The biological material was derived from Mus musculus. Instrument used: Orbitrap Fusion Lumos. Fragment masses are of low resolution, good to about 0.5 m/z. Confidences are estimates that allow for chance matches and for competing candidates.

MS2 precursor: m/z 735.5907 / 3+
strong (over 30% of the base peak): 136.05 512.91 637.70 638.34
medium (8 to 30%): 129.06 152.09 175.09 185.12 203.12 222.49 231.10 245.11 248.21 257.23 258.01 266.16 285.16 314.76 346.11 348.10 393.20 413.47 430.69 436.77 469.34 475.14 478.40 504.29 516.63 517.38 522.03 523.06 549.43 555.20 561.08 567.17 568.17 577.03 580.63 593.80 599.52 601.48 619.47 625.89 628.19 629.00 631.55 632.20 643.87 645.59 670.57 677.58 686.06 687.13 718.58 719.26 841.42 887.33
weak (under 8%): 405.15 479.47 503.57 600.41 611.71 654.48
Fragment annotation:
175.09,y1
203.12,a2
231.10,b2
346.11,b3
475.14,b4
887.33,b7
Candidate: DDDEFHKS[Phospho]ES[Phospho]EDS[Phospho]IRR
ID confidence: confident
Modified residues: phosphorylation on S8, phosphorylation on S10 and phosphorylation on S13
Formula: C79H124N25O43P3
Theoretical neutral mass: 2203.7498 Da
Error: +0.2 ppm
Intensity explained: 9%
Protein match: Sodium channel protein type 1 subunit alpha (Scn1a, A2APX8)
Residues: 516-531
Precursor neutral mass: 2203.750 Da